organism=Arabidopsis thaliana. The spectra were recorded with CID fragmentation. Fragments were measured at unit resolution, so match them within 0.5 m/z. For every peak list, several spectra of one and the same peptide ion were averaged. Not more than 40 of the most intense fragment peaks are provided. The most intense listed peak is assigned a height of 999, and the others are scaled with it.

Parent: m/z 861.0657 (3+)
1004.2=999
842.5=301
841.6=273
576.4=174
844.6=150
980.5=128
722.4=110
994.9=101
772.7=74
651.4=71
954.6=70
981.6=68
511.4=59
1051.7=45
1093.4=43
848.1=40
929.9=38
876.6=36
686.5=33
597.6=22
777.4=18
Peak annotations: 722.4: y6, 980.5: y9 +SGN, 1051.7: y10 +A, 844.6: b14 2+, 1004.2: b17 2+ +GNF, 876.6: y8-NH3, 994.9: b17-H2O 2+, 981.6: y9 13C
Candidate: [Acetyl]-MISRSYT[Phospho]N[Deamidated]LLDLASGNFPVM[Oxidation]GR
Probability: 35%
Other contenders: [Acetyl]-MIS[Phospho]RSYTNLLDLASGN[Deamidated]FPVM[Oxidation]GR [15%]; [Acetyl]-MISRS[Phospho]YTNLLDLASGN[Deamidated]FPVM[Oxidation]GR [15%]; [Acetyl]-MISRSY[Phospho]TNLLDLASGN[Deamidated]FPVM[Oxidation]GR [10%]